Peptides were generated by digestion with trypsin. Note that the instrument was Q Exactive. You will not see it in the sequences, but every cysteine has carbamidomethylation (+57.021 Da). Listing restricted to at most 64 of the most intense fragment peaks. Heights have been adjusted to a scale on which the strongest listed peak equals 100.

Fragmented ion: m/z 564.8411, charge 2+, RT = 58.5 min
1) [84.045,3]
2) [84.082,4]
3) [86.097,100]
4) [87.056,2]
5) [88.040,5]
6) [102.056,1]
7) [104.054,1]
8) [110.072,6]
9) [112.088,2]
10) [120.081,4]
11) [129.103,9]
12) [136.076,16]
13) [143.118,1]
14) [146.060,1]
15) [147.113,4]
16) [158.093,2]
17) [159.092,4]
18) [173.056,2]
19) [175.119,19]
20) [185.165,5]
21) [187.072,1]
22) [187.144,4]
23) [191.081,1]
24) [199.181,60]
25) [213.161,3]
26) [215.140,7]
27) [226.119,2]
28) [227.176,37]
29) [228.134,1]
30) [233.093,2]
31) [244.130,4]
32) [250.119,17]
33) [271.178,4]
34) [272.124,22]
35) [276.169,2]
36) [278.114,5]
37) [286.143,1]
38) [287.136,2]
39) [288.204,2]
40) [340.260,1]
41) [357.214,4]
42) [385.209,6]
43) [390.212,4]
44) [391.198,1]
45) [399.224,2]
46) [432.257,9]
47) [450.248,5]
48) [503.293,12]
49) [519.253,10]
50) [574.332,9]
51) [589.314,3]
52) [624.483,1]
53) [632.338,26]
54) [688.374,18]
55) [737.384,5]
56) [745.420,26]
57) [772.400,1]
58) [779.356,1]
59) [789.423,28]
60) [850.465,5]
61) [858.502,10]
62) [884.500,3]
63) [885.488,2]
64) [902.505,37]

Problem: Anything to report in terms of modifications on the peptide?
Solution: No modification to report.

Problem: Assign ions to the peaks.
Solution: 175.119 (y1), 288.204 (y2), 432.257 (y4), 503.293 (y5), 574.332 (y6), 688.374 (y7), 789.423 (y8), 902.505 (y9), 227.176 (b2), 340.260 (b3), 158.093 (y1-NH3), 271.178 (y2-NH3), 772.400 (y8-NH3), 884.500 (y9-H2O), 885.488 (y9-NH3), 199.181 (a2), 187.144 (int. LT-CO), 215.140 (int. LT), 287.136 (int. TNA), 86.097 (imm L/I), 87.056 (imm N), 112.088 (imm R-NH3)

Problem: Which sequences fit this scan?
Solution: LILTNAAGSLR (prob. 0.99)
Probable second peptide in the scan: GDVLLLENTR (2+, m/z 565.31): 173.056 (b2), 272.124 (b3), 276.169 (y2), 385.209 (b4), 390.212 (y3), 519.253 (y4), 632.338 (y5), 745.420 (y6), 858.502 (y7)